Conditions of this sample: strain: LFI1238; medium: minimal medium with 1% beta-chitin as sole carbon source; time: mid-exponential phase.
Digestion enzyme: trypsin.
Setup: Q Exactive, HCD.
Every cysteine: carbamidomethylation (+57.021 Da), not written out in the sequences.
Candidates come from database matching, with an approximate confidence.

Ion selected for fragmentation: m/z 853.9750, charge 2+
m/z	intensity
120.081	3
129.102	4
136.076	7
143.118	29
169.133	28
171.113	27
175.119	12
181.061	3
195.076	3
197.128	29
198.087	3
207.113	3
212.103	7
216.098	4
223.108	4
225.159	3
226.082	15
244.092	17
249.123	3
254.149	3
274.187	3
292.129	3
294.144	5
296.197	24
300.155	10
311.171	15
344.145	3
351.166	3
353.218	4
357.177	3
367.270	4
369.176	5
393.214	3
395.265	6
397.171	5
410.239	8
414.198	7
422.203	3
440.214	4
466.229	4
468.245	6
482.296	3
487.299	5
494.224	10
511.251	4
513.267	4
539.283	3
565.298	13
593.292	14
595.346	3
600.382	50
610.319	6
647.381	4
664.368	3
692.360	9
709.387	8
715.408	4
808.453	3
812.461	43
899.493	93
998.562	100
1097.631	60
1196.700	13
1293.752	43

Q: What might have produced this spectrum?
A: {"GLENPVVVSPDLGGVVR": "very high, 99%"}

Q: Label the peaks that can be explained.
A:
y10: 998.562
y9: 899.493
y11: 1097.631
y6: 600.382
y8: 812.461
y13: 1293.752
a2: 143.118
int(PV): 197.128
int(PV-CO): 169.133
b2: 171.113
int(PVV): 296.197
int(EN): 244.092
int(EN-H2O): 226.082
int(NPV): 311.171
b6-NH3: 593.292
y12: 1196.700
y1: 175.119
b3: 300.155
b5-NH3: 494.224
b7-NH3: 692.360
b7: 709.387
int(NPVV): 410.239
b4: 414.198
int(NP): 212.103
b6: 610.319
int(PVVV): 395.265
y5: 487.299
b4-NH3: 397.171
int(ENPV): 440.214
b5: 511.251
int(EN-CO): 216.098
y7: 715.408
y13^2+: 647.381
int(PVVVS): 482.296
b8: 808.453
int(LEN): 357.177
int(PDLGGV): 539.283
y2: 274.187

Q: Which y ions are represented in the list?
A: y1, y2, y5, y6, y7, y8, y9, y10, y11, y12 and y13.

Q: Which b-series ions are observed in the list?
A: b2, b3, b4, b5, b6, b7 and b8.